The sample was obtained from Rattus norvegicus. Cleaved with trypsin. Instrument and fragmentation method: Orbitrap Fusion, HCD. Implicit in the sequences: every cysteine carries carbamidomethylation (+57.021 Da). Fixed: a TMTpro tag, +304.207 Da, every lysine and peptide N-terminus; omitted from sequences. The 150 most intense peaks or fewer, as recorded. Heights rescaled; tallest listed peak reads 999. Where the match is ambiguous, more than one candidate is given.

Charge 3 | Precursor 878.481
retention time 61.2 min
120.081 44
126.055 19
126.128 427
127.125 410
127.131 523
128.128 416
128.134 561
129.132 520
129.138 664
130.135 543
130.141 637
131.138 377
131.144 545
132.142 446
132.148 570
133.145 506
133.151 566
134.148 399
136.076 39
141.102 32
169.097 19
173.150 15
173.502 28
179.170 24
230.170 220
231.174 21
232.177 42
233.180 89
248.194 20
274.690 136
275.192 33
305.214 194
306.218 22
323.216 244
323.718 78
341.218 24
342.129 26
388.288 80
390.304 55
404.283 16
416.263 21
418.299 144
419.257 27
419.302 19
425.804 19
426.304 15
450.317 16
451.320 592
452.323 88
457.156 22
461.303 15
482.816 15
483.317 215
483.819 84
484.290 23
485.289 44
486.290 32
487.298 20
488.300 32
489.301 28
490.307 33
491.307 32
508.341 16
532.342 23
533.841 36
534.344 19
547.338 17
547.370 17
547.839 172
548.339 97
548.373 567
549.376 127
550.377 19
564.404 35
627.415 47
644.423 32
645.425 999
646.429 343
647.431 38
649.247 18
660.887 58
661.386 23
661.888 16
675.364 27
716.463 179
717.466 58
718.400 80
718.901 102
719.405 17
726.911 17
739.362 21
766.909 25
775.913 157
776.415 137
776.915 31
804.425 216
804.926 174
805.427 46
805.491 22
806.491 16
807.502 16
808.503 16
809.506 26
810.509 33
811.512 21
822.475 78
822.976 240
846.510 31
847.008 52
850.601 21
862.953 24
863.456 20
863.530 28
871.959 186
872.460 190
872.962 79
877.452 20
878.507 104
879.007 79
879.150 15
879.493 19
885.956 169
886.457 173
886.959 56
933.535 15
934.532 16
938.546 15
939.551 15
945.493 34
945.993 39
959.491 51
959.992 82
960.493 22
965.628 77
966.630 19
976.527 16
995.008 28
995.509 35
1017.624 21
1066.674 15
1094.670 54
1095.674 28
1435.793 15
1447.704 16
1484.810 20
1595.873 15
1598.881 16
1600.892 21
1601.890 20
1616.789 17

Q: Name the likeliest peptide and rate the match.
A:
* IKDEPEDDGYFAPPK [99%]

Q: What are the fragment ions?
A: immonium F = 120.081, tag reporter = 126.128, tag reporter = 127.125, tag reporter = 127.131, tag reporter = 128.128, tag reporter = 128.134, tag reporter = 129.132, tag reporter = 129.138, tag reporter = 130.135, tag reporter = 130.141, tag reporter = 131.138, tag reporter = 131.144, tag reporter = 132.142, tag reporter = 132.148, tag reporter = 133.145, tag reporter = 133.151, tag reporter = 134.148, immonium Y = 136.076, AP-CO internal = 141.102, AP internal = 169.097, y2²⁺ = 274.690, y2²⁺ 13C = 275.192, intact tag = 305.214, intact tag 13C = 306.218, y3²⁺ = 323.216, y3²⁺ 13C = 323.718, DEP internal = 342.129, a1 = 390.304, b1 = 418.299, b1 13C = 419.302, b2²⁺ = 425.804, b2²⁺ 13C = 426.304, y1 = 451.320, y1 13C = 452.323, PEDD internal = 457.156, b3²⁺ = 483.317, b3²⁺ 13C = 483.819, b4²⁺ = 547.839, KD internal = 548.339, y2 = 548.373, y2 13C = 549.376, y2 13C2 = 550.377, y3-H2O = 627.415, y3 = 645.425, y3 13C = 646.429, y3 13C2 = 647.431, b6²⁺ = 660.887, b6²⁺ 13C = 661.386, b6²⁺ 13C2 = 661.888, y4 = 716.463, y4 13C = 717.466, b7²⁺ = 718.400, b7²⁺ 13C = 718.901, b7²⁺ 13C2 = 719.405, b8-H2O²⁺ = 766.909, b8²⁺ = 775.913, b8²⁺ 13C = 776.415, b8²⁺ 13C2 = 776.915, b9²⁺ = 804.425, b9²⁺ 13C = 804.926, b9²⁺ 13C2 = 805.427, y5-NH3 = 846.510, b2 = 850.601, y5 = 863.530, b10²⁺ = 885.956, b10²⁺ 13C = 886.457, b10²⁺ 13C2 = 886.959, b11²⁺ = 959.491, b11²⁺ 13C = 959.992, b11²⁺ 13C2 = 960.493, b3 = 965.628, b3 13C = 966.630, b12²⁺ = 995.008, b12²⁺ 13C = 995.509, a4 = 1066.674, b4 = 1094.670, b4 13C = 1095.674, b7 = 1435.793

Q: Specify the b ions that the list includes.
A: b1, b2, b3, b4, b6, b7, b8, b9, b10, b11 and b12.